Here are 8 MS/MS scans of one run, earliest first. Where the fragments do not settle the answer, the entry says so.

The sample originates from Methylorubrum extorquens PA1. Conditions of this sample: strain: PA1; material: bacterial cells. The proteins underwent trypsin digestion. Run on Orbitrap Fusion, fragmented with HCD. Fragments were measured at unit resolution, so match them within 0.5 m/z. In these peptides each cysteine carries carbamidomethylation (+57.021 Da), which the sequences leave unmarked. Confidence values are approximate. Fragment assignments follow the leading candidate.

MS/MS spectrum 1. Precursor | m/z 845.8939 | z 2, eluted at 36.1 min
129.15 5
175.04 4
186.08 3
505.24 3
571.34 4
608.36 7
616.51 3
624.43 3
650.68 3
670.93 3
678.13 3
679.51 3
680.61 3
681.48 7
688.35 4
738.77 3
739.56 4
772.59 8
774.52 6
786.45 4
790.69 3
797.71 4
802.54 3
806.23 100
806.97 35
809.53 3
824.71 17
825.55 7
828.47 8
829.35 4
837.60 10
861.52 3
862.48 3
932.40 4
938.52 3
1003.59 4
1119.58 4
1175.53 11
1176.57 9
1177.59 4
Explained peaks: 175.04 (y1) | 688.35 (b7) | 772.59 (y7-H2O) | 861.52 (y8) | 932.40 (y9) | 1003.59 (y10) | 1175.53 (y12) | 1176.57 (y12 isotope)
Possible identities:
- [Carbamyl]-TADGKGDAAACEAAIAR [0.40]

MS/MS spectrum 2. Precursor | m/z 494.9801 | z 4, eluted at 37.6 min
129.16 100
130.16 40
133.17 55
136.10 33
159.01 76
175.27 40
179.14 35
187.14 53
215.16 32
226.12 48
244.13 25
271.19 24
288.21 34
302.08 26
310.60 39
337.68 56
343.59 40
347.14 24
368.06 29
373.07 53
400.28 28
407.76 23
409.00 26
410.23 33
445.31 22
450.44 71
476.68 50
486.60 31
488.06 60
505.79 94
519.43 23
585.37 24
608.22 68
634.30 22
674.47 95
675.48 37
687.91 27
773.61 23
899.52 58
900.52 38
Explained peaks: 133.17 (a1) | 159.01 (imm W) | 271.19 (b2-H2O) | 302.08 (b6 2+) | 343.59 (y9 3+) | 373.07 (y3) | 450.44 (y8 2+) | 488.06 (b5) | 608.22 (y10 2+) | 674.47 (y6) | 675.48 (y6 isotope) | 687.91 (y11 2+) | 773.61 (y13 2+) | 899.52 (y8) | 900.52 (y8 isotope)
Possible identities:
- CKAAGN[Deamidated]CWEPKPGFPEK [0.90]
Cleavages seen: 8 of 16 | Order taken from the database: C1-A4, P10-K11, P12-F14, P15-K17

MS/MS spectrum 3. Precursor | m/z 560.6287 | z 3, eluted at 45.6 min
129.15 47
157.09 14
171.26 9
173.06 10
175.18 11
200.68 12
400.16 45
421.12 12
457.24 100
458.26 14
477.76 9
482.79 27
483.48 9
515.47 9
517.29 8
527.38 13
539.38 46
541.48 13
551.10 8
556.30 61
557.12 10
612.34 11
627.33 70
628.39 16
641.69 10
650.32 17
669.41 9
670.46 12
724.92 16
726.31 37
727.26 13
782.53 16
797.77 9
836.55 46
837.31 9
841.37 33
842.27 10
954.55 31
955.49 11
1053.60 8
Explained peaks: 157.09 (y1-H2O) | 173.06 (b1) | 175.18 (y1) | 200.68 (y4 2+) | 400.16 (y4) | 421.12 (b7 2+) | 457.24 (y5) | 458.26 (y5 isotope) | 477.76 (b8 2+) | 527.38 (b9 2+) | 556.30 (y6) | 557.12 (y6 isotope) | 612.34 (b11 2+) | 627.33 (y7) | 628.39 (y7 isotope) | 641.69 (y13 2+) | 726.31 (y8) | 727.26 (y8 isotope) | 841.37 (b7) | 842.27 (b7 isotope) | 954.55 (b8) | 955.49 (b8 isotope) | 1053.60 (b9)
Possible identities:
- [Carbamyl]-EKPQEGEIVAVGPGAR [0.30]

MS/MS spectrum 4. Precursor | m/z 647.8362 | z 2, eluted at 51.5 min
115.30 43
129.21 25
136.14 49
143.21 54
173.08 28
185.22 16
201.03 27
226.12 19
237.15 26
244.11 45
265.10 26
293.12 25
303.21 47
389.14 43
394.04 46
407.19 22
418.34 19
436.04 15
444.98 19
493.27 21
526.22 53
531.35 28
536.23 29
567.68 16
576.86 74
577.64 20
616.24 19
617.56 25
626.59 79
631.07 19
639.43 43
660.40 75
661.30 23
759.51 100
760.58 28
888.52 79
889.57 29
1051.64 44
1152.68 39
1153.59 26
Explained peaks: 129.21 (y1-H2O) | 136.14 (imm Y) | 143.21 (b1) | 226.12 (b2-H2O) | 244.11 (b2) | 303.21 (y2) | 389.14 (b3-H2O) | 407.19 (b3) | 418.34 (y3) | 444.98 (y7 2+) | 526.22 (y8 2+) | 531.35 (y4) | 536.23 (b4) | 576.86 (y9 2+) | 660.40 (y5) | 661.30 (y5 isotope) | 759.51 (y6) | 760.58 (y6 isotope) | 888.52 (y7) | 889.57 (y7 isotope) | 1051.64 (y8) | 1152.68 (y9) | 1153.59 (y9 isotope)
Possible identities:
- [Carbamyl]-VTYEVEIDRK [0.85]
Cleavages seen: 8 of 9 | Order taken from the database: R9-K10

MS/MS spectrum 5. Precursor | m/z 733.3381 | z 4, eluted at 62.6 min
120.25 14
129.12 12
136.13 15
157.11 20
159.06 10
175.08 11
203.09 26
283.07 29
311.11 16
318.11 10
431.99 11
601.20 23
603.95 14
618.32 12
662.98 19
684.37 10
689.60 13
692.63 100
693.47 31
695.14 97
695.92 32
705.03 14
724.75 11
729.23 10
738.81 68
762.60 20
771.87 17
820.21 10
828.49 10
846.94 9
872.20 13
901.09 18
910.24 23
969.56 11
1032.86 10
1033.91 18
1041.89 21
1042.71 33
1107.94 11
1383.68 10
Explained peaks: 120.25 (imm F) | 129.12 (y1-H2O) | 136.13 (imm Y) | 159.06 (imm W) | 175.08 (a2) | 203.09 (b2) | 318.11 (b3) | 431.99 (b4) | 601.20 (b5-NH3 or y15 3+) | 603.95 (y10 2+) | 618.32 (b5) | 662.98 (y17 3+) | 695.14 (y18 3+) | 705.03 (y12 2+) | 729.23 (precursor-H2O 4+) | 738.81 (y19 3+) | 762.60 (y13 2+) | 771.87 (y20 3+) | 901.09 (y15 2+) | 910.24 (y23 3+) | 1041.89 (y18 2+) | 1107.94 (y19 2+) | 1383.68 (b24-H2O 2+)
Possible identities:
- SDDNWVMPGKNYDSN[Deamidated]NFSDLKQINK [0.50]
- SDDNWVMPGKNYDSNNFSDLKQIN[Deamidated]K [0.15]
- SDDNWVMPGKNYDSNN[Deamidated]FSDLKQINK [0.15]
- SDDNWVMPGKNYDSNNFSDLKQ[Deamidated]INK [0.05]

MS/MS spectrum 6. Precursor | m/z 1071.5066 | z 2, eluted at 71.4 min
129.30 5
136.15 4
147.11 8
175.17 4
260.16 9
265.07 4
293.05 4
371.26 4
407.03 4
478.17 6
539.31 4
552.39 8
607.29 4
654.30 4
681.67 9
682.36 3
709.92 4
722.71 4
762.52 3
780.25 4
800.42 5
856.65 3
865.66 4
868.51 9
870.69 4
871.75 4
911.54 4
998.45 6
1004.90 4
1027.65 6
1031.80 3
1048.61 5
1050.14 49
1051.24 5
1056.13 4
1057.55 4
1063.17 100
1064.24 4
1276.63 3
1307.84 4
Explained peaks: 136.15 (imm Y) | 147.11 (y1) | 260.16 (y2 or b2-H2O) | 371.26 (y3-H2O) | 407.03 (b3) | 478.17 (b4) | 552.39 (y4) | 607.29 (b5) | 654.30 (y11 2+) | 681.67 (b12 2+ or y5) | 762.52 (y6-H2O) | 780.25 (y6) | 868.51 (y15 2+) | 1307.84 (y11)
Possible identities:
- [Carbamyl]-AYEAEVEREGNAVEYEIK [0.85]
Cleavages seen: 7 of 17 | Order taken from the database: A1-E3, V6-E7, R8-A12, V13-E14, Y15-I17

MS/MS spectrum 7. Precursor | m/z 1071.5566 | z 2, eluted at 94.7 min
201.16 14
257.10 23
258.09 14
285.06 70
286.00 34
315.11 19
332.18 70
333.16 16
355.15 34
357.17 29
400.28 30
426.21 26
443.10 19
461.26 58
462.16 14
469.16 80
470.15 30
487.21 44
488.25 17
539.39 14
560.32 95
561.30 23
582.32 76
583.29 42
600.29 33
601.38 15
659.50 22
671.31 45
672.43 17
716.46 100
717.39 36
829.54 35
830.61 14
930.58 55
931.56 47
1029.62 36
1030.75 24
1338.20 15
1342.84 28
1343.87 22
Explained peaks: 257.10 (a3 or y2-H2O) | 285.06 (b3) | 315.11 (y3-NH3) | 332.18 (y3) | 400.28 (b4) | 461.26 (y4) | 462.16 (y4 isotope) | 469.16 (b5-H2O) | 470.15 (b5-H2O isotope) | 487.21 (b5) | 488.25 (b5 isotope) | 560.32 (y5) | 561.30 (y5 isotope) | 582.32 (b6-H2O) | 600.29 (b6) | 601.38 (b6 isotope) | 659.50 (y6) | 671.31 (b7) | 672.43 (b7 isotope) | 716.46 (y7) | 717.39 (y7 isotope) | 829.54 (y8) | 830.61 (y8 isotope) | 930.58 (y9) | 1029.62 (y10) | 1030.75 (y10 isotope) | 1342.84 (y13) | 1343.87 (y13 isotope)
Possible identities:
- [Carbamyl]-AGLDSLAEGQQVTLGVVEGQK [0.90]
Cleavages seen: 14 of 20 | Order taken from the database: A1-L3, G9-Q11, G19-K21

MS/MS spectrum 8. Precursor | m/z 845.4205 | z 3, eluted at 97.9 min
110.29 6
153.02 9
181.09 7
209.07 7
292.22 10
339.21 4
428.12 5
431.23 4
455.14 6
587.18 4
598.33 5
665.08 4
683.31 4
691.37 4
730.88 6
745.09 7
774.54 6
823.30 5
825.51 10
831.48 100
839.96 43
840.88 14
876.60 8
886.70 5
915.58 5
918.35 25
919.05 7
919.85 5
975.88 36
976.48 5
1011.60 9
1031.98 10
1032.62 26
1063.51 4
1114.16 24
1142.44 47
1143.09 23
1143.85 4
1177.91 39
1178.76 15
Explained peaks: 110.29 (imm H) | 153.02 (a1) | 181.09 (b1) | 431.23 (y4-NH3) | 730.88 (b13 2+) | 918.35 (y17 2+) | 975.88 (y18 2+) | 1031.98 (y19 2+) | 1142.44 (y21 2+) | 1177.91 (y22 2+)
Possible identities:
- [Carbamyl]-HAGYLDGFELSRAEAEALIMAAR [0.30]